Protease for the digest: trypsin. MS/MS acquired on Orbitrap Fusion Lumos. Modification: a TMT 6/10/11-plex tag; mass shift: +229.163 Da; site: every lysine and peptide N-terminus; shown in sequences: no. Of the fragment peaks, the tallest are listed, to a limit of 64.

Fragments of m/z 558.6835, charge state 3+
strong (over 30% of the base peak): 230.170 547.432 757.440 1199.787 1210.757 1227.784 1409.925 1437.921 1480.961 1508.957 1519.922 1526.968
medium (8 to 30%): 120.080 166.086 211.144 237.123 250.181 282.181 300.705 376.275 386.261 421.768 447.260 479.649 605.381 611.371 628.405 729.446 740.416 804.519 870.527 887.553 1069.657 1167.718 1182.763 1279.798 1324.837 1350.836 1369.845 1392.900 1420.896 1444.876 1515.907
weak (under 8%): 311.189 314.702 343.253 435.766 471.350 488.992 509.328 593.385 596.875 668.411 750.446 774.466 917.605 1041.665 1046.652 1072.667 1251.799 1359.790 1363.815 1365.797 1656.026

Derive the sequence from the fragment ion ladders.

The precursor sits at m/z 558.6835 with charge 3+, so the neutral mass is 1673.029 Da.

y ladder, read from the C-terminal end, beginning with water plus a proton (19.018):
y1 166.086: +147.068 = F
y2 237.123: +71.037 = A
y4 447.260: +210.137 = a gap that fits L/I + P (order open)
y5 804.519: +357.259 = K(+229.16)
y6 917.605: +113.086 = L/I
y7 1046.652: +129.047 = E
Delta mass, final y ion to intact peptide (MH+): 627.38 = a gap of unknown composition

b ions, from the N-terminus, starting at a proton (1.007):
b1 343.253: +342.246 = L/I with the terminal +229.16
b3 628.405: +285.152 = a gap that fits E + R, or V + W (order open)
b4 757.440: +129.035 = E
b5 870.527: +113.087 = L/I
b6 1227.784: +357.257 = K(+229.16)
b7 1324.837: +97.053 = P
b8 1437.921: +113.084 = L/I
b9 1508.957: +71.036 = A
From the final b ion to the full peptide (MH+, water subtracted): 147.07 = F

That gives L[285.152 Da]ELKPLAF; these steps do not settle the rest. L is written for L/I.

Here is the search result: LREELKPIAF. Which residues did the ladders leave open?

285.152 = RE (calculated 285.144)
Whole peptide: calculated 1673.028 Da, measured 1673.029.

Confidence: 99%
Annotated peaks:
120.080,imm. F
166.086,y1
230.170,tag ion
237.123,y2
250.181,b2++
282.181,int(PIA)
314.702,b3++
343.253,b1
435.766,b5++
447.260,y4
611.371,b3-NH3
628.405,b3
729.446,a4
740.416,b4-NH3
757.440,b4
804.519,y5
870.527,b5
917.605,y6
1046.652,y7
1199.787,a6
1210.757,b6-NH3
1227.784,b6
1324.837,b7
1409.925,a8
1420.896,b8-NH3
1437.921,b8
1480.961,a9
1508.957,b9